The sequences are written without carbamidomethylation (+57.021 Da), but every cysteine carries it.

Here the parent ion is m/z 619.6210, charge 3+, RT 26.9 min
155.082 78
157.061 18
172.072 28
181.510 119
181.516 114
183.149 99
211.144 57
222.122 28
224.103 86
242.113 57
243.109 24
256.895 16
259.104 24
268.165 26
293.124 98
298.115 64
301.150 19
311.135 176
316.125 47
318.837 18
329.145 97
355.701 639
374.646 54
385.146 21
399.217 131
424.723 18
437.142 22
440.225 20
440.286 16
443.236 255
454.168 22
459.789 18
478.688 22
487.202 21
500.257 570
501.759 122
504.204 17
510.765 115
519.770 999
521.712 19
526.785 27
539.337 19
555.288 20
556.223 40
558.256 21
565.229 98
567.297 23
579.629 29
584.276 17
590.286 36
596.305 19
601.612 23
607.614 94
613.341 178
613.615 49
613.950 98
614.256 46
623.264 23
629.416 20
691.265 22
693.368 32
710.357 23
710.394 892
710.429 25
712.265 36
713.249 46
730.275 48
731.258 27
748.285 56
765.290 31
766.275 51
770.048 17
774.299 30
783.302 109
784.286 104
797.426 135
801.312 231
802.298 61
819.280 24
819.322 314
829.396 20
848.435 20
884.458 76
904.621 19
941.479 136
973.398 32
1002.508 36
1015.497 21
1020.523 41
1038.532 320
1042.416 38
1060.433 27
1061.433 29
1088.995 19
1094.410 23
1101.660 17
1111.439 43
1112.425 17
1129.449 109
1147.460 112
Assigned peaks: internal PG = 155.082, b3 = 172.072, internal PL-CO = 183.149, internal PL = 211.144, y4^2 = 222.122, internal PGS-H2O = 224.103, internal PGS = 242.113, internal NGA = 243.109, internal SNG = 259.104, internal PLG = 268.165, b5-H2O = 298.115, b5 = 316.125, internal PGSS = 329.145, y7^2 = 355.701, b6-H2O = 385.146, y8^2 = 399.217, y4 = 443.236, y5 = 500.257, y11-H2O^2 = 510.765, y11^2 = 519.770, y12^2 = 555.288, y6 = 613.341, parent-H2O^3 = 613.615, parent-NH3^3 = 613.950, b9 = 691.265, y7-NH3 = 693.368, y7 = 710.394, b10-H2O = 730.275, b10-NH3 = 731.258, b10 = 748.285, y8 = 797.426, b11-H2O = 801.312, b11-NH3 = 802.298, b11 = 819.322, y9 = 884.458, y10 = 941.479, b13 = 973.398, y11-H2O = 1020.523, y11 = 1038.532, b14-H2O = 1042.416, b14 = 1060.433, b14 M+1 = 1061.433, b15-H2O = 1129.449, b15 = 1147.460
Leading candidate: GGGGSSSSNGAPGSSPLGPNGR - confident, 99%
Modifications: none | Monoisotopic mass: 1855.8409 Da | Mass error: +0.2 ppm | Share of listed intensity explained: 75% | Backbone bonds with an ion: 12 of 21 | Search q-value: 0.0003 | Protein's organism: Chlamydomonas reinhardtii | Neutral mass: 1855.841 Da | Order not shown by the fragments: G4-S5, S6-N9, P19-R22

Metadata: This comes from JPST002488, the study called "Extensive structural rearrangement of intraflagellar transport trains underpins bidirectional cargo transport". The sample analysed here came from Chlamydomonas reinhardtii. Recorded for this sample: strain: CC-4422 (dhc1b-3, mt+); genotype: dhc1b-3 temperature-sensitive dynein-2 heavy chain mutant; material: cilia; treatment: 34 °C for 10 hours, in situ DSSO cross-linking; medium: Tris-acetate-phosphate (TAP); extract: DSSO cross-linked peptides, size exclusion chromatography fraction; fraction: SEC B12. The digest was prepared with trypsin. The instrument used was Orbitrap Eclipse.